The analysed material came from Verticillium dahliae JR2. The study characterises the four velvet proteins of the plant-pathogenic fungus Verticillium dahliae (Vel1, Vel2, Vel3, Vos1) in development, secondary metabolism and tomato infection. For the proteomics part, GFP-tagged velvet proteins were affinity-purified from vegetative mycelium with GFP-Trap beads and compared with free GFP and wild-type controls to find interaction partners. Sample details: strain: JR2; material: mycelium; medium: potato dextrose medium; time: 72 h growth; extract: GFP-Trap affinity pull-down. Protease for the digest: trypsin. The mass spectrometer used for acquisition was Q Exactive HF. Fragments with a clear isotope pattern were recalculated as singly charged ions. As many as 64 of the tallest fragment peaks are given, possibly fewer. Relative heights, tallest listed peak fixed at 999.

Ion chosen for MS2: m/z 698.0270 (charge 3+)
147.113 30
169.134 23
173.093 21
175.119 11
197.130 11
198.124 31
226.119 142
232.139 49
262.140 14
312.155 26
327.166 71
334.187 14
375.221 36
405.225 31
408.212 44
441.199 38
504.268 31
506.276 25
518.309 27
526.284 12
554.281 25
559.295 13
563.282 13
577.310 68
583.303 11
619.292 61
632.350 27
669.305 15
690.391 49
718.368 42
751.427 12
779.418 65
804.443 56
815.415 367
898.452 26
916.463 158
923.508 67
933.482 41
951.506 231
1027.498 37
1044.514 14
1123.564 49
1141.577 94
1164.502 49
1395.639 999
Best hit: ATPVHAIGGFPQTPVDELDK
ID confidence: 99%
Elemental formula: C94H146N24O30
Cleavages seen: 15 of 19
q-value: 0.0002
Precursor neutral mass: 2091.059 Da
Stretches of unproven order: A1-T2, P3-H5
Peak identities:
147.113 30 y1+
169.134 23 int PV-CO
173.093 21 b2+
175.119 11 ?
197.130 11 int PV
198.124 31 int PQ-CO
226.119 142 int PQ
232.139 49 ?
262.140 14 y2+
312.155 26 int PVD
327.166 71 int PQT
334.187 14 int PVH
375.221 36 y3+
405.225 31 int PVHA
408.212 44 y7++
441.199 38 int PVDE
504.268 31 y4+
506.276 25 b5+
518.309 27 int PVHAI
526.284 12 ?
554.281 25 int PVDEL
559.295 13 b6-H2O+
563.282 13 ?
577.310 68 b6+
583.303 11 ?
619.292 61 y5+
632.350 27 ?
669.305 15 int PVDELD
690.391 49 b7+
718.368 42 y6+
751.427 12 ?
779.418 65 ?
804.443 56 b9+
815.415 367 y7+
898.452 26 y8-H2O+
916.463 158 y8+
923.508 67 a10+
933.482 41 b10-H2O+
951.506 231 b10+
1027.498 37 y9-NH3+
1044.514 14 y9+
1123.564 49 y10-H2O+
1141.577 94 y10+
1164.502 49 ?
1395.639 999 ?